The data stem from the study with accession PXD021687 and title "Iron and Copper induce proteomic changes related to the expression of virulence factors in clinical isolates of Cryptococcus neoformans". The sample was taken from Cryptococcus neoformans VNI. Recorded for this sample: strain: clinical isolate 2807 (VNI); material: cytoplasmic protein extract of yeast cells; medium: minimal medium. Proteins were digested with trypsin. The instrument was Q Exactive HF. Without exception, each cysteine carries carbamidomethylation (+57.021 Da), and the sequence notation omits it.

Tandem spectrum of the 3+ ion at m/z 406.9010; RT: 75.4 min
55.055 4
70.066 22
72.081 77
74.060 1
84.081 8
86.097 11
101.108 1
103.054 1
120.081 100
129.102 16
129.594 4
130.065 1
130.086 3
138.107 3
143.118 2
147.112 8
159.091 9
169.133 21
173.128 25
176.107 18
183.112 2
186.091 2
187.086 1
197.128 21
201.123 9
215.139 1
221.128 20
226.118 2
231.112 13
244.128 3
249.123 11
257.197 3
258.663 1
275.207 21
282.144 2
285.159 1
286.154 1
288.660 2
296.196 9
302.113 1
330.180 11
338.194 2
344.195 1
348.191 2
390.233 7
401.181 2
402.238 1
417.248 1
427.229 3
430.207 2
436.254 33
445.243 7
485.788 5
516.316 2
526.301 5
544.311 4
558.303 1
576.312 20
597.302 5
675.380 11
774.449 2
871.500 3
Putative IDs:
  FTVPVVWDKK: 99%
Modified residues: none | Elemental formula: C60H91N13O14 | Calculated monoisotopic mass: 1217.6808 Da | Error: +0.3 ppm | Cleavages seen: 8 of 9 | Source protein: Glutathione S-transferase omega-like 2 (CNAG_01893, J9VZJ8) | Residues: 162-171 | Observed mass: 1217.681 Da | Residues the ladder does not order: F1-T2
Assigned peaks:
mz,ion
147.112,y1+
74.060,y1++
275.207,y2+
138.107,y2++
390.233,y3+
576.312,y4+
288.660,y4++
675.380,y5+
338.194,y5++
774.449,y6+
871.500,y7+
436.254,y7++
485.788,y8++
249.123,b2+
348.191,b3+
445.243,b4+
544.311,b5+
129.102,y1-H2O+
130.086,y1-NH3+
257.197,y2-H2O+
129.594,y2-NH3++
558.303,y4-H2O+
231.112,b2-H2O+
330.180,b3-H2O+
427.229,b4-H2O+
526.301,b5-H2O+
221.128,a2+
417.248,a4+
516.316,a5+
169.133,VP-CO internal
173.128,TV-CO internal
183.112,TV-H2O internal
197.128,VP internal
201.123,TV internal
244.128,DK internal
286.154,VW internal
296.196,VPV internal
302.113,WD internal
401.181,VWD internal
430.207,WDK internal
597.302,PVVWD internal
70.066,P immonium
72.081,V immonium
84.081,K-NH3 immonium
101.108,K immonium
120.081,F immonium
159.091,W immonium